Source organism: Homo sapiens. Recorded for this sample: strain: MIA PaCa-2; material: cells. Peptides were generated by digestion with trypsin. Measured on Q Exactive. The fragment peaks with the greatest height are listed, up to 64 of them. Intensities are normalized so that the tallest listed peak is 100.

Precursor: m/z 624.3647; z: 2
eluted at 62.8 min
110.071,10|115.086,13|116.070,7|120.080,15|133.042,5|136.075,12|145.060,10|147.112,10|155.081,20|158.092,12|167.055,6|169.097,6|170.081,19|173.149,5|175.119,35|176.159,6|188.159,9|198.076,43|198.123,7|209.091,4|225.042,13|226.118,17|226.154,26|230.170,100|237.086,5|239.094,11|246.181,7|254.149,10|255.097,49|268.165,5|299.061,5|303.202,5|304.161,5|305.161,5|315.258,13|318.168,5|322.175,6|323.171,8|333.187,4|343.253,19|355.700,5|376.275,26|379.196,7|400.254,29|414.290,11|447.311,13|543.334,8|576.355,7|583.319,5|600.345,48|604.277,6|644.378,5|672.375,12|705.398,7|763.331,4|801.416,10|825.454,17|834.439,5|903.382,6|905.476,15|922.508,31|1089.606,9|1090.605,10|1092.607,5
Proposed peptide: (tmt)-IAEEEAK(tmt)
Conf.: 99%
Modified residues: a TMT 6/10/11-plex tag on the N-terminus and a TMT 6/10/11-plex tag on K7
Chemical formula: C49[13C]8H96N10[15N]2O18
Calculated mass: 1246.7175 Da
Observed mass: 1246.715 Da
Peak assignments: 230.170 [intact tag], 315.258 [a1+], 343.253 [b1+], 376.275 [y1+], 414.290 [b2+], 447.311 [y2+], 543.334 [b3+], 576.355 [y3+], 644.378 [a4+], 672.375 [b4+], 705.398 [y4+], 801.416 [b5+], 834.439 [y5+], 905.476 [y6+]